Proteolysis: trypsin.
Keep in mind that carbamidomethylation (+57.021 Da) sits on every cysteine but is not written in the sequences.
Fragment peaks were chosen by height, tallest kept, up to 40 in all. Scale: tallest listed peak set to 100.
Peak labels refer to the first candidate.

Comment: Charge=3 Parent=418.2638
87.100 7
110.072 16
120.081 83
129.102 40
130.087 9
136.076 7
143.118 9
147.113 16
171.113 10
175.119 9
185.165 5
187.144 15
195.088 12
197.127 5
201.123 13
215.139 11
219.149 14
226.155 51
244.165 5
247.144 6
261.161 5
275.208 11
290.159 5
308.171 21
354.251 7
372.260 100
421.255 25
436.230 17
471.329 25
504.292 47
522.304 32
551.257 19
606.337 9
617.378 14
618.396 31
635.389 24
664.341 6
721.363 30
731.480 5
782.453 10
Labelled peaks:
110.072  H immonium
120.081  F immonium
129.102  y1-H2O
130.087  y1-NH3
143.118  internal-GI-CO
147.113  y1
171.113  internal-GI
187.144  internal-LT-CO
195.088  b2
197.127  internal-VP
215.139  internal-LT
219.149  internal-FV-CO
226.155  internal-PK
247.144  internal-FV
261.161  internal-LF
275.208  y2
290.159  b3-H2O
308.171  b3
354.251  y3-H2O
372.260  y3
421.255  b4
471.329  y4
504.292  b5-H2O
522.304  b5
617.378  b6-H2O
618.396  y5
635.389  b6
731.480  y6
782.453  b7
Shortlist:
* HGILTLFVPKK (99%)
PTMs: none
Error: -0.6 ppm
Matched intensity: 84%
Backbone bonds with an ion: 9 of 10
Neutral mass: 1251.770 Da